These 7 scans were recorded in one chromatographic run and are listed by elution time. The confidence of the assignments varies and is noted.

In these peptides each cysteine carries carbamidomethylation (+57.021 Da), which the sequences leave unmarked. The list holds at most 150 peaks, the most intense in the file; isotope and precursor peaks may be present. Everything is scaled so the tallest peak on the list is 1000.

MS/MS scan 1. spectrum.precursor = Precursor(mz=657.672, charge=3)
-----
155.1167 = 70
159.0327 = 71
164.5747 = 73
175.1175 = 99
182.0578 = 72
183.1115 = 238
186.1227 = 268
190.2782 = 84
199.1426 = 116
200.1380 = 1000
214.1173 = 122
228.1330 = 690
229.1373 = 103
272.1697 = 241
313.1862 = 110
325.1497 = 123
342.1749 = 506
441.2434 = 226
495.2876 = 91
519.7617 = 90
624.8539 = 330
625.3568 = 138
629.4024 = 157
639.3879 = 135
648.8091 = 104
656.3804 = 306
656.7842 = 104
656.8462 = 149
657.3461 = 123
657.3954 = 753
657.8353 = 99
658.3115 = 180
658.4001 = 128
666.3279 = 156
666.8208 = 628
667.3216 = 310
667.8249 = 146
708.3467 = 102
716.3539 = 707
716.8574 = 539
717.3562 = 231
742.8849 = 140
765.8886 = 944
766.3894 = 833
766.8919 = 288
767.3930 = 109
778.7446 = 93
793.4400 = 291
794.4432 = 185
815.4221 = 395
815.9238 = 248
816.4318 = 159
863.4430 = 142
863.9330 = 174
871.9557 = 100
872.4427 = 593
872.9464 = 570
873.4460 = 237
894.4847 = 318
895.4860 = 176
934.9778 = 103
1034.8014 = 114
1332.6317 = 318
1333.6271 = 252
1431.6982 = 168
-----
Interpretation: NLNVVVGS(fo)EHTHGAQKPR, 85%
Modified residues: formylation on S8
Monoisotopic mass: 1970.0082 Da
Explained intensity: 74%
Protein match: Large ribosomal subunit protein uL13 (rplM, A5FJH1)
Peak labels: 175.1175 = y(1), 186.1227 = NV-28 internal, 199.1426 = VV internal, 200.1380 = a(2), 214.1173 = NV internal, 228.1330 = b(2), 229.1373 = b(2) isotope, 272.1697 = y(2), 313.1862 = NVV internal, 325.1497 = b(3)-17, 342.1749 = b(3), 441.2434 = b(4), 666.8208 = y(12)^2+, 667.3216 = y(12)^2+ isotope, 667.8249 = y(12)^2+ 2nd isotope, 716.3539 = y(13)^2+, 716.8574 = y(13)^2+ isotope, 717.3562 = y(13)^2+ 2nd isotope, 765.8886 = y(14)^2+, 766.3894 = y(14)^2+ isotope, 766.8919 = y(14)^2+ 2nd isotope, 767.3930 = y(14)^2+ 3rd isotope, 793.4400 = y(7), 794.4432 = y(7) isotope, 815.4221 = y(15)^2+, 815.9238 = y(15)^2+ isotope, 816.4318 = y(15)^2+ 2nd isotope, 863.4430 = y(16)-18^2+, 863.9330 = y(16)-17^2+, 872.4427 = y(16)^2+, 872.9464 = y(16)^2+ isotope, 873.4460 = y(16)^2+ 2nd isotope, 894.4847 = y(8), 895.4860 = y(8) isotope, 1332.6317 = y(12), 1333.6271 = y(12) isotope, 1431.6982 = y(13)

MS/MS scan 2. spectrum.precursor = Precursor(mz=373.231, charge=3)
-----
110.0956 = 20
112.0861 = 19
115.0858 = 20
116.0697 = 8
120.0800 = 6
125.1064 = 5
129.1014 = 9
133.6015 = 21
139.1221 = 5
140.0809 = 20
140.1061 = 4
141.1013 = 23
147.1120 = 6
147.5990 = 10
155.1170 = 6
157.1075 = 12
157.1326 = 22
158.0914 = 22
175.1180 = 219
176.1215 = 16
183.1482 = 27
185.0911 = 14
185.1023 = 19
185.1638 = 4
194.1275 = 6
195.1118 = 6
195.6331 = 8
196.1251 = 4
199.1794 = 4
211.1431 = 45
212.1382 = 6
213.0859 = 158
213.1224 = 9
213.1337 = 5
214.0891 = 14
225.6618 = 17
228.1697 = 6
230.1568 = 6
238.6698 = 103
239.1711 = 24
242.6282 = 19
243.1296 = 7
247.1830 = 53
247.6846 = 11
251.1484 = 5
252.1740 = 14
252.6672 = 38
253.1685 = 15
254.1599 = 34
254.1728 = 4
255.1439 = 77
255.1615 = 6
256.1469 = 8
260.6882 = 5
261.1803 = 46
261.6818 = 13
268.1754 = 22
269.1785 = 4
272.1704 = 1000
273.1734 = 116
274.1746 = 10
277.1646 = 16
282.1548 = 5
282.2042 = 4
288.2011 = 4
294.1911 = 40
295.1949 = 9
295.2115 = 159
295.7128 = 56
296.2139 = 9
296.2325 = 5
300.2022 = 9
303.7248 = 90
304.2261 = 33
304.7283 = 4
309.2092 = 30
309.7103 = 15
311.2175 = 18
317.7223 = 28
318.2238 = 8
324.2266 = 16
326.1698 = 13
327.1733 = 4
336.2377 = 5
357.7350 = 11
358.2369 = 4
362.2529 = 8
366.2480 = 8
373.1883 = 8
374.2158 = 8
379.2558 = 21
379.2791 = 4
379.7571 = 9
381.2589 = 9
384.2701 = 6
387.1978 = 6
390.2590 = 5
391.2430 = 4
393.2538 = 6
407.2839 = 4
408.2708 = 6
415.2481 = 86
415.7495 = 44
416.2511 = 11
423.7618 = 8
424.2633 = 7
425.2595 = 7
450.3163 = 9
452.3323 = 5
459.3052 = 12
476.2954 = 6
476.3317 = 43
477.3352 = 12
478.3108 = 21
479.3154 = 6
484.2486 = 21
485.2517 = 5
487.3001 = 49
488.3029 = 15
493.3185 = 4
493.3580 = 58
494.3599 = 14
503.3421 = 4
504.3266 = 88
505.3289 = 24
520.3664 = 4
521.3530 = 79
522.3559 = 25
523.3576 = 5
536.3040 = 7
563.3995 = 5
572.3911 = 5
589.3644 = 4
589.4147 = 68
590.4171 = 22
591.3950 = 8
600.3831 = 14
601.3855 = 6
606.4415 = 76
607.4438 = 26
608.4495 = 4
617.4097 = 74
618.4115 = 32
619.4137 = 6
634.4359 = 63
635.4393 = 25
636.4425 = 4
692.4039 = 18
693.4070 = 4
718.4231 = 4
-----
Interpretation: (+26)-KRPLLPDPR, 85%
Modified residues: an acetaldehyde adduct on the N-terminus
Monoisotopic mass: 1116.6768 Da
Explained intensity: 70%
Protein match: Small ribosomal subunit protein uS7 (rpsG, A5FMY4)
Peak labels: 112.0861 = immonium R-17, 147.5990 = b(2)-17^2+, 155.1170 = b(1), 157.1075 = y(1)-18, 158.0914 = y(1)-17, 175.1180 = y(1), 176.1215 = y(1) isotope, 183.1482 = PL-28 internal, 185.0911 = PD-28 internal, 195.6331 = b(3)-18^2+, 196.1251 = b(3)-17^2+, 211.1431 = PL internal, 213.0859 = PD internal, 214.0891 = PD internal isotope, 242.6282 = y(4)^2+, 243.1296 = y(4)^2+ isotope, 252.1740 = b(4)-18^2+, 252.6672 = b(4)-17^2+, 253.1685 = b(4)-17^2+ isotope, 254.1599 = y(2)-18, 255.1439 = y(2)-17, 255.1615 = y(2)-18 isotope, 256.1469 = y(2)-17 isotope, 261.1803 = b(4)^2+, 261.6818 = b(4)^2+ isotope, 272.1704 = y(2), 273.1734 = y(2) isotope, 274.1746 = y(2) 2nd isotope, 294.1911 = b(2)-17, 295.1949 = b(2)-17 isotope, 309.2092 = b(5)-17^2+, 309.7103 = b(5)-17^2+ isotope, 311.2175 = b(2), 317.7223 = b(5)^2+, 318.2238 = b(5)^2+ isotope, 324.2266 = PLL internal, 326.1698 = LPD internal, 327.1733 = LPD internal isotope, 357.7350 = b(6)-17^2+, 358.2369 = b(6)-17^2+ isotope, 366.2480 = b(6)^2+, 387.1978 = y(3), 390.2590 = b(3)-18, 391.2430 = b(3)-17, 408.2708 = b(3), 415.2481 = b(7)-17^2+, 415.7495 = b(7)-17^2+ isotope, 416.2511 = b(7)-17^2+ 2nd isotope, 423.7618 = b(7)^2+, 424.2633 = b(7)^2+ isotope, 484.2486 = y(4), 485.2517 = y(4) isotope, 493.3580 = a(4), 494.3599 = a(4) isotope, 503.3421 = b(4)-18, 504.3266 = b(4)-17, 505.3289 = b(4)-17 isotope, 521.3530 = b(4), 522.3559 = b(4) isotope, 523.3576 = b(4) 2nd isotope, 536.3040 = PLLPD internal, 606.4415 = a(5), 607.4438 = a(5) isotope, 608.4495 = a(5) 2nd isotope, 617.4097 = b(5)-17, 618.4115 = b(5)-17 isotope, 619.4137 = b(5)-17 2nd isotope, 634.4359 = b(5), 635.4393 = b(5) isotope, 636.4425 = b(5) 2nd isotope, 692.4039 = y(6)-18, 693.4070 = y(6)-18 isotope

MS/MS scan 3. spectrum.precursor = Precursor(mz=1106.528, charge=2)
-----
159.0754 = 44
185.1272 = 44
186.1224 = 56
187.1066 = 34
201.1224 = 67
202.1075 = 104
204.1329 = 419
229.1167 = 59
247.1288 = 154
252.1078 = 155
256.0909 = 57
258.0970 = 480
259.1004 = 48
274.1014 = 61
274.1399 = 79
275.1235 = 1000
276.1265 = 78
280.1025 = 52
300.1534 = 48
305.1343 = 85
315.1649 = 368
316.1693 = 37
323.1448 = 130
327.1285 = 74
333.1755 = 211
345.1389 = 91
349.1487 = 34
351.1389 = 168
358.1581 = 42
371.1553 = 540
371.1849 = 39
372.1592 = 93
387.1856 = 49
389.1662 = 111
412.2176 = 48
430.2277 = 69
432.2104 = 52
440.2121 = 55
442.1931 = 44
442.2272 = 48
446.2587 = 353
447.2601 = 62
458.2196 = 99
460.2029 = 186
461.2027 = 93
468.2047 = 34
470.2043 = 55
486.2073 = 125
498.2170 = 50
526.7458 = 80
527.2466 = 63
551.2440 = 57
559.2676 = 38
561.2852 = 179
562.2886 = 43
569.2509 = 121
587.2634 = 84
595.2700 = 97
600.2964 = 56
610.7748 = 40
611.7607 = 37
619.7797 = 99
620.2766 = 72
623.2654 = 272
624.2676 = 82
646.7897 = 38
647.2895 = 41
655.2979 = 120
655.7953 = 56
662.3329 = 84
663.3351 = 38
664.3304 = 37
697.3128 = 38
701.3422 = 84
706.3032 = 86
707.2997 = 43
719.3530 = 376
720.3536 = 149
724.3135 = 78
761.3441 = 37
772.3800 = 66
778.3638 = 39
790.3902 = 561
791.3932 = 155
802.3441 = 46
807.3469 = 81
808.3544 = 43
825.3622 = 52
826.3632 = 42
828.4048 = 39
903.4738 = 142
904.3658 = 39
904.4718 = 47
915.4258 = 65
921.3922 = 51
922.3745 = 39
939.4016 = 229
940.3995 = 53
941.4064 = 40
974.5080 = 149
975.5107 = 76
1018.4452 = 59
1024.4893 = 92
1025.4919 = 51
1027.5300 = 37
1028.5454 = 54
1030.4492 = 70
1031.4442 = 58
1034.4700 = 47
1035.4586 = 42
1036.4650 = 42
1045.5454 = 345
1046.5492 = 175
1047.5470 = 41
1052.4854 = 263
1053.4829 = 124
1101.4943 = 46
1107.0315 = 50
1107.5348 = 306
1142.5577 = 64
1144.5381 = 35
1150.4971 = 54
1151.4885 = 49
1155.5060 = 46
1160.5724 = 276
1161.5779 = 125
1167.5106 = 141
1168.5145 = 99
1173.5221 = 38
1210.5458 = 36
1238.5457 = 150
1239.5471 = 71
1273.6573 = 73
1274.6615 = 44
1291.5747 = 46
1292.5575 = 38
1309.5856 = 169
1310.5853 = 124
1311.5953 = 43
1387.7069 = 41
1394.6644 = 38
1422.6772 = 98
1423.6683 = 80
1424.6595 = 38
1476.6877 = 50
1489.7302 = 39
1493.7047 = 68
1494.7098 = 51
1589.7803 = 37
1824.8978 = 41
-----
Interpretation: HHNAYTTNLN(deam)AAIAGTDLEGK, 99%
Modified residues: deamidation on N10
Monoisotopic mass: 2211.0556 Da
Explained intensity: 78%
Protein match: Superoxide dismutase (Fjoh_1129, A5FKV6)
Peak labels: 159.0754 = GT internal, 185.1272 = AI internal, 186.1224 = y(2)-18, 187.1066 = y(2)-17, 201.1224 = LN(deam)-28 internal, 204.1329 = y(2), 229.1167 = LN(deam) internal, 247.1288 = a(2), 252.1078 = HN internal, 256.0909 = GTD-18 internal, 274.1014 = GTD internal, 275.1235 = b(2), 276.1265 = b(2) isotope, 300.1534 = LN(deam)A internal, 315.1649 = y(3)-18, 316.1693 = y(3)-18 isotope, 323.1448 = HNA internal, 333.1755 = y(3), 345.1389 = AGTD internal, 349.1487 = NAY internal, 358.1581 = DLE internal, 371.1553 = b(3)-18, 372.1592 = b(3)-18 isotope, 387.1856 = GTDL internal, 389.1662 = b(3), 430.2277 = TTNL internal, 432.2104 = a(4), 442.1931 = b(4)-18, 446.2587 = y(4), 447.2601 = y(4) isotope, 460.2029 = b(4), 461.2027 = b(4) isotope, 486.2073 = HNAY internal, 561.2852 = y(5), 562.2886 = y(5) isotope, 595.2700 = a(5), 610.7748 = b(11)-18^2+, 619.7797 = b(11)^2+, 620.2766 = b(11)^2+ isotope, 623.2654 = b(5), 624.2676 = b(5) isotope, 646.7897 = b(12)-17^2+, 647.2895 = b(12)-17^2+ isotope, 655.2979 = b(12)^2+, 655.7953 = b(12)^2+ isotope, 662.3329 = y(6), 663.3351 = y(6) isotope, 701.3422 = y(7)-18, 706.3032 = b(6)-18, 719.3530 = y(7), 720.3536 = y(7) isotope, 724.3135 = b(6), 772.3800 = y(8)-18, 790.3902 = y(8), 791.3932 = y(8) isotope, 807.3469 = b(7)-18, 808.3544 = b(7)-18 isotope, 825.3622 = b(7), 826.3632 = b(7) isotope, 903.4738 = y(9), 904.4718 = y(9) isotope, 921.3922 = b(8)-18, 922.3745 = b(8)-17, 939.4016 = b(8), 940.3995 = b(8) isotope, 941.4064 = b(8) 2nd isotope, 974.5080 = y(10), 975.5107 = y(10) isotope, 1024.4893 = a(9), 1025.4919 = a(9) isotope, 1027.5300 = y(11)-18, 1034.4700 = b(9)-18, 1035.4586 = b(9)-17, 1036.4650 = b(9)-17 isotope, 1045.5454 = y(11), 1046.5492 = y(11) isotope, 1047.5470 = y(11) 2nd isotope, 1052.4854 = b(9), 1053.4829 = b(9) isotope, 1142.5577 = y(12)-18, 1160.5724 = y(12), 1161.5779 = y(12) isotope, 1167.5106 = b(10), 1168.5145 = b(10) isotope, 1210.5458 = a(11), 1238.5457 = b(11), 1239.5471 = b(11) isotope, 1273.6573 = y(13), 1274.6615 = y(13) isotope, 1291.5747 = b(12)-18, 1292.5575 = b(12)-17, 1309.5856 = b(12), 1310.5853 = b(12) isotope, 1311.5953 = b(12) 2nd isotope, 1387.7069 = y(14), 1422.6772 = b(13), 1423.6683 = b(13) isotope, 1424.6595 = b(13) 2nd isotope, 1476.6877 = b(14)-17, 1493.7047 = b(14), 1494.7098 = b(14) isotope, 1589.7803 = y(16)

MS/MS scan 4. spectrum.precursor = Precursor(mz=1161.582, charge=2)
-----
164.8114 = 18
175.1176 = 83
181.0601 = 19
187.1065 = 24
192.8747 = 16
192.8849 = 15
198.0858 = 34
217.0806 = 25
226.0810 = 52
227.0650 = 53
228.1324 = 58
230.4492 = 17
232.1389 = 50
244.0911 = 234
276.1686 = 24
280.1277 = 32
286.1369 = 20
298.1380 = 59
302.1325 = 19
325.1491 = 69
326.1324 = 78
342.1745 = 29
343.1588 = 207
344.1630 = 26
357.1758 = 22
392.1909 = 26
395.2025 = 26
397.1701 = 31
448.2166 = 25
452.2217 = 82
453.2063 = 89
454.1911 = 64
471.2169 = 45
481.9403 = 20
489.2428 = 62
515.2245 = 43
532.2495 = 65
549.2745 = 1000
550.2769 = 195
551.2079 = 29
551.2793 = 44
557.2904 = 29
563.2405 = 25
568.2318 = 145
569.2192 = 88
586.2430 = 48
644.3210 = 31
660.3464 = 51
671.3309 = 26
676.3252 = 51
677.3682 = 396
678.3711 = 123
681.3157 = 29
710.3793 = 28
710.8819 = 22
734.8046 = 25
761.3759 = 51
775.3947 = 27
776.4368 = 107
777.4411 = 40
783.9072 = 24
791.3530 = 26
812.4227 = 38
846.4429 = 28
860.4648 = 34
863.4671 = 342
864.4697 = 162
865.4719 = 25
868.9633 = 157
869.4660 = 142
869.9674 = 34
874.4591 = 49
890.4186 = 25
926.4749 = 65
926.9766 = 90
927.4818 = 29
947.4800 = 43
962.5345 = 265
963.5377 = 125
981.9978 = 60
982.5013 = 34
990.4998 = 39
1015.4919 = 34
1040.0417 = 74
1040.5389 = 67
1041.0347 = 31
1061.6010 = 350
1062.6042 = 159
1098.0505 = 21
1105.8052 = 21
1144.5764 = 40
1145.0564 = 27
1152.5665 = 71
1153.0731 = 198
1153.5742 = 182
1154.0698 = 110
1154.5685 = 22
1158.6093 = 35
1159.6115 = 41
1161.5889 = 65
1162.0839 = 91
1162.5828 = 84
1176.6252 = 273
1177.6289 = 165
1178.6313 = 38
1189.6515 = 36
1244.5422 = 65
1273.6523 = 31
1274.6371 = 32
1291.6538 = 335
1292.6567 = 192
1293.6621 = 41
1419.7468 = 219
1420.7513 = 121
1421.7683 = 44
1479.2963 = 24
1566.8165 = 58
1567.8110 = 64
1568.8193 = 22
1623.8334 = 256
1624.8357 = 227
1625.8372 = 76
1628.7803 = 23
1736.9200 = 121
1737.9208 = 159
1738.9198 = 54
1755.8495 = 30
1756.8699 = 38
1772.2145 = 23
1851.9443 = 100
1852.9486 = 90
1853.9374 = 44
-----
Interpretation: QDVQN(deam)LGFKDDVVSVKPGYGR, 99%
Modified residues: deamidation on N5
Monoisotopic mass: 2321.1652 Da
Explained intensity: 89%
Protein match: Large ribosomal subunit protein bL9 (rplI, A5FE75)
Peak labels: 175.1176 = y(1), 187.1065 = VS internal, 226.0810 = b(2)-18, 227.0650 = b(2)-17, 228.1324 = VQ internal, 232.1389 = y(2), 244.0911 = b(2), 276.1686 = FK internal, 286.1369 = N(deam)LG internal, 325.1491 = b(3)-18, 326.1324 = b(3)-17, 343.1588 = b(3), 344.1630 = b(3) isotope, 357.1758 = QN(deam)L internal, 395.2025 = y(3), 448.2166 = GFKD internal, 452.2217 = y(4), 453.2063 = b(4)-18, 454.1911 = b(4)-17, 471.2169 = b(4), 532.2495 = y(5)-17, 549.2745 = y(5), 550.2769 = y(5) isotope, 551.2793 = y(5) 2nd isotope, 568.2318 = b(5)-18, 569.2192 = b(5)-17, 586.2430 = b(5), 660.3464 = y(6)-17, 677.3682 = y(6), 678.3711 = y(6) isotope, 681.3157 = b(6)-18, 710.3793 = y(13)^2+, 710.8819 = y(13)^2+ isotope, 775.3947 = y(14)-17^2+, 776.4368 = y(7), 777.4411 = y(7) isotope, 783.9072 = y(14)^2+, 812.4227 = y(15)^2+, 846.4429 = y(8)-17, 863.4671 = y(8), 864.4697 = y(8) isotope, 865.4719 = y(8) 2nd isotope, 868.9633 = y(16)^2+, 869.4660 = y(16)^2+ isotope, 869.9674 = y(16)^2+ 2nd isotope, 926.4749 = y(17)^2+, 926.9766 = b(17)-18^2+, 927.4818 = b(17)-18^2+ isotope, 962.5345 = y(9), 963.5377 = y(9) isotope, 981.9978 = y(18)-17^2+, 982.5013 = y(18)-17^2+ isotope, 990.4998 = y(18)^2+, 1040.0417 = y(19)^2+, 1040.5389 = y(19)^2+ isotope, 1041.0347 = y(19)^2+ 2nd isotope, 1061.6010 = y(10), 1062.6042 = y(10) isotope, 1152.5665 = precursor-18^2+, 1153.0731 = precursor-17^2+, 1153.5742 = precursor-17^2+ isotope, 1154.0698 = precursor-17^2+ 2nd isotope, 1154.5685 = precursor-17^2+ 3rd isotope, 1158.6093 = y(11)-18, 1159.6115 = y(11)-17, 1161.5889 = precursor^2+, 1162.0839 = precursor^2+ isotope, 1162.5828 = precursor^2+ 2nd isotope, 1176.6252 = y(11), 1177.6289 = y(11) isotope, 1178.6313 = y(11) 2nd isotope, 1244.5422 = b(11)-17, 1273.6523 = y(12)-18, 1274.6371 = y(12)-17, 1291.6538 = y(12), 1292.6567 = y(12) isotope, 1293.6621 = y(12) 2nd isotope, 1419.7468 = y(13), 1420.7513 = y(13) isotope, 1566.8165 = y(14), 1567.8110 = y(14) isotope, 1568.8193 = y(14) 2nd isotope, 1623.8334 = y(15), 1624.8357 = y(15) isotope, 1625.8372 = y(15) 2nd isotope, 1628.7803 = b(15)-17, 1736.9200 = y(16), 1737.9208 = y(16) isotope, 1738.9198 = y(16) 2nd isotope, 1756.8699 = b(16)-17, 1851.9443 = y(17), 1852.9486 = y(17) isotope, 1853.9374 = y(17) 2nd isotope

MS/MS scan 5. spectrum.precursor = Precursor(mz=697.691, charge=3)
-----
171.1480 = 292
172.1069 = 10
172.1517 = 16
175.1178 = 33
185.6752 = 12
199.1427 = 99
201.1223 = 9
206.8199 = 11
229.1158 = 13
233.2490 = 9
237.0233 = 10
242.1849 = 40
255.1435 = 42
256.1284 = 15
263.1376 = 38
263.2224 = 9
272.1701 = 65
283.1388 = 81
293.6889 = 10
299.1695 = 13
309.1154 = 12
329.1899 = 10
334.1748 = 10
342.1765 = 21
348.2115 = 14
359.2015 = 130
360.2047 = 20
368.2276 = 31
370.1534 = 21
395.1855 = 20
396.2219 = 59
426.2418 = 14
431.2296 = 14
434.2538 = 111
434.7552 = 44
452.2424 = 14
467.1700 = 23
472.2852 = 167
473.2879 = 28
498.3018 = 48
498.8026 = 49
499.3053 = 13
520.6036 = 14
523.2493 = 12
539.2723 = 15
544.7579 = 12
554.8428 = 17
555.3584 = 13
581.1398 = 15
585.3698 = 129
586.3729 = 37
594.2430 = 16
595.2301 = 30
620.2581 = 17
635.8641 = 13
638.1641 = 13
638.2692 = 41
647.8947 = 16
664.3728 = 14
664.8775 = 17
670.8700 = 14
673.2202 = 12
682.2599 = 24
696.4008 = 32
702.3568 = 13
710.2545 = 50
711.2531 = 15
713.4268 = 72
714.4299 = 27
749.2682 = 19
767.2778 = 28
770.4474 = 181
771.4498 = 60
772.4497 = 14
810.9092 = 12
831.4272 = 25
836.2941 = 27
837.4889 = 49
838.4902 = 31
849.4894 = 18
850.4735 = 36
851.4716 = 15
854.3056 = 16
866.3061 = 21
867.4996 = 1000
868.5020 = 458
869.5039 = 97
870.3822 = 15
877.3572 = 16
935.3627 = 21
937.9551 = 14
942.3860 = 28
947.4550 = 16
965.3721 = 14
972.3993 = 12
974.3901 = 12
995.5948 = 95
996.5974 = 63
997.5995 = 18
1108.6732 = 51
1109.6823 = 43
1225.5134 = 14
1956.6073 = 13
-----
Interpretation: VVEDAGDSSVLKPGQIISPR and an aluminium ion in place of three protons (+23.958 Da), position not fixed by the fragments, 90%
Protein match: DNA-directed RNA polymerase subunit beta' (rpoC, A5FIJ4)
Peak labels: 171.1480 = a(2), 172.1517 = a(2) isotope, 175.1178 = y(1), 199.1427 = b(2), 201.1223 = IS internal, 242.1849 = LK internal, 255.1435 = y(2)-17, 272.1701 = y(2), 283.1388 = PGQ internal, 299.1695 = GQI internal, 342.1765 = y(3)-17, 348.2115 = y(6)-18^2+, 359.2015 = y(3), 360.2047 = y(3) isotope, 396.2219 = PGQI internal, 434.2538 = y(8)^2+, 434.7552 = y(8)^2+ isotope, 467.1700 = b(4), 472.2852 = y(4), 473.2879 = y(4) isotope, 498.3018 = y(9)^2+, 498.8026 = y(9)^2+ isotope, 499.3053 = y(9)^2+ 2nd isotope, 554.8428 = y(10)^2+, 585.3698 = y(5), 586.3729 = y(5) isotope, 595.2301 = b(6), 647.8947 = y(12)^2+, 682.2599 = a(7), 710.2545 = b(7), 711.2531 = b(7) isotope, 713.4268 = y(6), 714.4299 = y(6) isotope, 770.4474 = y(7), 771.4498 = y(7) isotope, 772.4497 = y(7) 2nd isotope, 849.4894 = y(8)-18, 850.4735 = y(8)-17, 851.4716 = y(8)-17 isotope, 866.3061 = b(9)-18, 867.4996 = y(8), 868.5020 = y(8) isotope, 869.5039 = y(8) 2nd isotope, 937.9551 = y(18)-18^2+, 965.3721 = b(10)-18, 995.5948 = y(9), 996.5974 = y(9) isotope, 997.5995 = y(9) 2nd isotope, 1108.6732 = y(10), 1109.6823 = y(10) isotope

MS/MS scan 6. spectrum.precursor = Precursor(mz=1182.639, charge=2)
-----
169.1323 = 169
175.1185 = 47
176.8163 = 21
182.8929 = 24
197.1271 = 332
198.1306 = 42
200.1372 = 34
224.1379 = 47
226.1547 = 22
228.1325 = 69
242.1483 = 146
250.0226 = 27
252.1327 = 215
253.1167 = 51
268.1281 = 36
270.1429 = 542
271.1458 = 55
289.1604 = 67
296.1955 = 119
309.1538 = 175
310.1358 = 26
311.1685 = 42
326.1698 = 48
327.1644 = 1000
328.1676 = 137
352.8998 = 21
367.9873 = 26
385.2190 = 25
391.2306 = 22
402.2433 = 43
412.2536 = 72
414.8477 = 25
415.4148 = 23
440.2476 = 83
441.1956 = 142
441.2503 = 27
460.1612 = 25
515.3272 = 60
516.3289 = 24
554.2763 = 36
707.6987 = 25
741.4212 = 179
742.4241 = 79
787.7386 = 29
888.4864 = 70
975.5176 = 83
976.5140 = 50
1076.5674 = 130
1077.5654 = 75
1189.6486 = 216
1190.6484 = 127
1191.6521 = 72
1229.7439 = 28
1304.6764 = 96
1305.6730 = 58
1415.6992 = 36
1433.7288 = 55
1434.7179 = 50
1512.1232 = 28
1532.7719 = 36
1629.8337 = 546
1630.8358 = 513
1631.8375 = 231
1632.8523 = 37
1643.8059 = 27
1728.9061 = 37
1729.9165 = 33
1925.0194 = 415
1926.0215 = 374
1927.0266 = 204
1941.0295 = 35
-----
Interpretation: (ac)-NLGIPVVPVEDITSFPEILGGR, 80%
Peak labels: 169.1323 = PV-28 internal, 175.1185 = y(1), 197.1271 = PV internal, 198.1306 = PV internal isotope, 228.1325 = LGG internal, 242.1483 = a(2), 252.1327 = b(2)-18, 253.1167 = b(2)-17, 270.1429 = b(2), 271.1458 = b(2) isotope, 289.1604 = y(3), 296.1955 = PVV internal, 309.1538 = b(3)-18, 310.1358 = b(3)-17, 326.1698 = PVE internal, 327.1644 = b(3), 328.1676 = b(3) isotope, 385.2190 = y(4)-17, 402.2433 = y(4), 412.2536 = a(4), 440.2476 = b(4), 441.1956 = PVED internal, 441.2503 = b(4) isotope, 515.3272 = y(5), 516.3289 = y(5) isotope, 554.2763 = PVEDI internal, 741.4212 = y(7), 742.4241 = y(7) isotope, 888.4864 = y(8), 975.5176 = y(9), 976.5140 = y(9) isotope, 1076.5674 = y(10), 1077.5654 = y(10) isotope, 1189.6486 = y(11), 1190.6484 = y(11) isotope, 1191.6521 = y(11) 2nd isotope, 1304.6764 = y(12), 1305.6730 = y(12) isotope, 1415.6992 = y(13)-18, 1433.7288 = y(13), 1629.8337 = y(15), 1630.8358 = y(15) isotope, 1631.8375 = y(15) 2nd isotope, 1632.8523 = y(15) 3rd isotope, 1728.9061 = y(16), 1729.9165 = y(16) isotope, 1925.0194 = y(18), 1926.0215 = y(18) isotope, 1927.0266 = y(18) 2nd isotope

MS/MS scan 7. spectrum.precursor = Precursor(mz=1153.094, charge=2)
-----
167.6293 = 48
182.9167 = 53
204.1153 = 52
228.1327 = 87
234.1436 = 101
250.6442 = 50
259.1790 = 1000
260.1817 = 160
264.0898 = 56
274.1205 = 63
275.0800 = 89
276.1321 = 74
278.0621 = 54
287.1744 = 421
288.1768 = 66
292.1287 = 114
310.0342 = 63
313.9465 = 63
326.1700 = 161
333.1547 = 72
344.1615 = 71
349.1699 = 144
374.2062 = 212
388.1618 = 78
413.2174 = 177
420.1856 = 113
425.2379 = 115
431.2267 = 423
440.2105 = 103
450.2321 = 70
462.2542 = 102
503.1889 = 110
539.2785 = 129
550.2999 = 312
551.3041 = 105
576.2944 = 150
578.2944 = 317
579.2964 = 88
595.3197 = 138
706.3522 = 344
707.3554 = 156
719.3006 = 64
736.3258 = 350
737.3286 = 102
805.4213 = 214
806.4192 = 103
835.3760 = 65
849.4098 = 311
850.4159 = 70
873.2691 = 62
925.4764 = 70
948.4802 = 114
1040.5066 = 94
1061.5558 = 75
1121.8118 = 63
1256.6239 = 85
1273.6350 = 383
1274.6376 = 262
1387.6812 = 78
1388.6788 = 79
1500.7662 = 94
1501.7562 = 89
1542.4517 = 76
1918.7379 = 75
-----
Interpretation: (+26)-FISGFQVLNPDLVICNLDSK, 90%
Modified residues: an acetaldehyde adduct on the N-terminus
Monoisotopic mass: 2304.1824 Da
Explained intensity: 84%
Protein match: DNA-directed RNA polymerase subunit alpha (rpoA, A5FN15)
Peak labels: 228.1327 = QV internal, 234.1436 = y(2), 259.1790 = a(2), 260.1817 = a(2) isotope, 274.1205 = IC internal, 275.0800 = CN internal, 276.1321 = FQ internal, 287.1744 = b(2), 288.1768 = b(2) isotope, 292.1287 = SGF internal, 326.1700 = PDL internal, 333.1547 = GFQ internal, 349.1699 = y(3), 374.2062 = b(3), 388.1618 = ICN internal, 413.2174 = b(4)-18, 420.1856 = SGFQ internal, 425.2379 = PDLV internal, 431.2267 = b(4), 440.2105 = LNPD internal, 462.2542 = y(4), 503.1889 = CNLD internal, 550.2999 = a(5), 551.3041 = a(5) isotope, 576.2944 = y(5), 578.2944 = b(5), 579.2964 = b(5) isotope, 706.3522 = b(6), 707.3554 = b(6) isotope, 719.3006 = y(6)-17, 736.3258 = y(6), 737.3286 = y(6) isotope, 805.4213 = b(7), 806.4192 = b(7) isotope, 849.4098 = y(7), 850.4159 = y(7) isotope, 948.4802 = y(8), 1061.5558 = y(9), 1256.6239 = y(11)-17, 1273.6350 = y(11), 1274.6376 = y(11) isotope, 1387.6812 = y(12), 1388.6788 = y(12) isotope, 1500.7662 = y(13)

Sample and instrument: The sample under study is from Flavobacterium johnsoniae UW101. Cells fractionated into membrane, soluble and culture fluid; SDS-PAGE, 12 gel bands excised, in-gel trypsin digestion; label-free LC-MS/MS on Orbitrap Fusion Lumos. Conditions of this sample: strain: UW101; material: soluble fraction; extract: SDS-PAGE gel bands, trypsin digest. Peptides were produced with trypsin as the protease. Note that the instrument was Orbitrap Fusion Lumos.